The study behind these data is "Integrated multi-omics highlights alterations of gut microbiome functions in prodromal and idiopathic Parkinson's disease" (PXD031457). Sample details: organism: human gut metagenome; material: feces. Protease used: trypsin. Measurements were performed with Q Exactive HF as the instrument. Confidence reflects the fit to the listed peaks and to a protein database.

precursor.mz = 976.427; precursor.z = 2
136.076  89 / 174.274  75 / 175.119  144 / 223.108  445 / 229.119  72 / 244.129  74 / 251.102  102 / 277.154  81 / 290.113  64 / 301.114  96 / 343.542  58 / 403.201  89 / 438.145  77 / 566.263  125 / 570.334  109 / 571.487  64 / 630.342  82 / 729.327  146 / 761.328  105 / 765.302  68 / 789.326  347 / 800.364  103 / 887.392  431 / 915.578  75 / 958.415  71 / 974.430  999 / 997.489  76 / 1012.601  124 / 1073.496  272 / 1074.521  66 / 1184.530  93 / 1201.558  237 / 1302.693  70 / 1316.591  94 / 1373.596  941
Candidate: SYGDGVGDQVSSAYYNNR
Probability: 99%
Alternatives: none close
PTMs: none; Chemical formula: C82H118N24O32; Calculated mass: 1950.8344 Da; Explained intensity: 73%; Backbone bonds with an ion: 12 of 17; Measured neutral mass: 1950.839 Da; Residues the ladder does not order: S1-Y2, G3-V6
Identified fragments: 136.076 [Y immonium]; 175.119 [y1]; 223.108 [a2]; 251.102 [b2]; 290.113 [b3-H2O]; 301.114 [int(GDQ)]; 403.201 [y3]; 566.263 [y4]; 729.327 [y5]; 800.364 [y6]; 887.392 [y7]; 974.430 [y8]; 1073.496 [y9]; 1184.530 [y10-NH3]; 1201.558 [y10]; 1316.591 [y11]; 1373.596 [y12]